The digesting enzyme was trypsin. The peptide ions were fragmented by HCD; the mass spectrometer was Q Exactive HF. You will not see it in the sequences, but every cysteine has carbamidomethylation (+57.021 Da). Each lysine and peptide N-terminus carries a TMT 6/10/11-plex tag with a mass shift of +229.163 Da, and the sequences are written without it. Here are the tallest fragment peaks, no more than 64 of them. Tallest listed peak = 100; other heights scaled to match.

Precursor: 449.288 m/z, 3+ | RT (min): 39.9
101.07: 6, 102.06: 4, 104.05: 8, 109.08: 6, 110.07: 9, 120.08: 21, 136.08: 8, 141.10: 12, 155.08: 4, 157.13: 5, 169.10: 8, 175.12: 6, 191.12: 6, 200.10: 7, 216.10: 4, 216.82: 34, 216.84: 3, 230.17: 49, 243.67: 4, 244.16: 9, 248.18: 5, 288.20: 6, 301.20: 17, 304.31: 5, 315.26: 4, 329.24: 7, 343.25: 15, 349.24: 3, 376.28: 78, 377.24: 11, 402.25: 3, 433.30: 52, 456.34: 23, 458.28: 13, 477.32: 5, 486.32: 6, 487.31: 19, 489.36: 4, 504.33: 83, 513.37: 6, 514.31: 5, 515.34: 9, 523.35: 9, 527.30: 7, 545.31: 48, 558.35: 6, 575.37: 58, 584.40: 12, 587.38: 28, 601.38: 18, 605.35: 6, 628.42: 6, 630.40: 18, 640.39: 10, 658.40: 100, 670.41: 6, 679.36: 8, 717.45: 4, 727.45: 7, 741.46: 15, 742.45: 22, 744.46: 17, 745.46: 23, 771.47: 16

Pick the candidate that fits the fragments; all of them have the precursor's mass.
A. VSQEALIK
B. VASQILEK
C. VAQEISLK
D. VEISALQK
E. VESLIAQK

Candidate E, VESLIAQK. Matches among the b and y ions: 3 for A, 3 for B, 3 for C, 5 for D and 7 for E.

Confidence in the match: 99%
Assigned peaks:
101.07 → immonium Q
102.06 → immonium E
200.10 → internal AQ
230.17 → intact tag
244.16 → y(2)-NH3++
329.24 → b(1)
376.28 → y(1)
458.28 → b(2)
486.32 → y(2)-H2O
487.31 → y(2)-NH3
504.33 → y(2)
527.30 → b(3)-H2O
545.31 → b(3)
558.35 → y(3)-NH3
575.37 → y(3)
630.40 → a(4)
640.39 → b(4)-H2O
658.40 → b(4)